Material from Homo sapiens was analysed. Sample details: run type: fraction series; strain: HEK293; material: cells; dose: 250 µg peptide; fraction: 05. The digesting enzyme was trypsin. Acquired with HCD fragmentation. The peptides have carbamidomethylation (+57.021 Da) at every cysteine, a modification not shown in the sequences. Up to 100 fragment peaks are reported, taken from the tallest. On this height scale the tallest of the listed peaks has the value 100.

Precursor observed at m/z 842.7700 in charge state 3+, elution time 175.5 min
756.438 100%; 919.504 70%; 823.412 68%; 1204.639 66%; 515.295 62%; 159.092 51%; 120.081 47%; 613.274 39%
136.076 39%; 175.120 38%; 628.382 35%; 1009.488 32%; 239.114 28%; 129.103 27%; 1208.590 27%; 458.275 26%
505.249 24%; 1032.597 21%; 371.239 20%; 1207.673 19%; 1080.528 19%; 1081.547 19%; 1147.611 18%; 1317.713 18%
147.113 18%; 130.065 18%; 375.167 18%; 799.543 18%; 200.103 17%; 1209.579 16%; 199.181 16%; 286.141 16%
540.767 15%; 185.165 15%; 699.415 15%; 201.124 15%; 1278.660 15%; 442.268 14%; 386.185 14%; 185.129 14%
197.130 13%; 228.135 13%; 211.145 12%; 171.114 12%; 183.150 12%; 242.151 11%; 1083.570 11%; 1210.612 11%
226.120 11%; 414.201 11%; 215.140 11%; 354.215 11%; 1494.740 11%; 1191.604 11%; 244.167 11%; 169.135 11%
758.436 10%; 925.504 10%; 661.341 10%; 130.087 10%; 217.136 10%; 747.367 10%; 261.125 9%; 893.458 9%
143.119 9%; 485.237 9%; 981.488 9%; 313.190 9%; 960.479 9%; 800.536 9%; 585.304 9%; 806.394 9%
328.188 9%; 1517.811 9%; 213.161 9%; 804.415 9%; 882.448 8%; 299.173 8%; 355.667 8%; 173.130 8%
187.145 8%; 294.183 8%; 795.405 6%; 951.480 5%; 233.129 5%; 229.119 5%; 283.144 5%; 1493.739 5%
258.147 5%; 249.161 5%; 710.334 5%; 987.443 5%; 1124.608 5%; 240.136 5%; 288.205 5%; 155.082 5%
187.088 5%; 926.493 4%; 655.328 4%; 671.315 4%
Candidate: THPYNPLWAQLGDLYGAIGSPVR picked at isotope +1
Certainty: fairly confident, 90%
Lower-ranked matches: none in contention
Modified residues: none
Chemical formula: C117H173N31O32
Cleavages seen: 18 of 22
Matched peaks:
175.120: y1 +R
371.239: y3 +PV
458.275: y4 +S
515.295: y5 +G
258.147: y5(2+)
628.382: y6 +I
699.415: y7 +A
756.438: y8 +G
919.504: y9 +Y
1032.597: y10 +L
1147.611: y11 +D
1204.639: y12 +G
1317.713: y13 +L
239.114: b2 +TH
613.274: b5 +PYN
710.334: b6 +P
355.667: b6(2+)
823.412: b7 +L
1009.488: b8 +W
505.249: b8(2+)
1080.528: b9 +A
540.767: b9(2+)
1208.590: b10 +Q
661.341: b11(2+) +L
1493.739: b13 +GD
747.367: b13(2+)
354.215: y3-NH3
806.394: b7-NH3
795.405: b14-NH3(2+)
143.119: LG-CO internal
169.135: PV-CO internal
171.114: LG internal
183.150: PL-CO internal
185.129: AI internal
197.130: PV internal
200.103: AQ internal
201.124: DL-CO internal
211.145: PL internal
229.119: DL internal
233.129: PY-CO internal
242.151: QL internal
261.125: PY internal
286.141: LGD internal
299.173: QLG internal
313.190: AQL internal
375.167: PYN internal
386.185: WAQ internal
414.201: QLGD internal
585.304: PYNPL internal
136.076: imm(Y)
159.092: imm(W)
1494.740: b13 M+1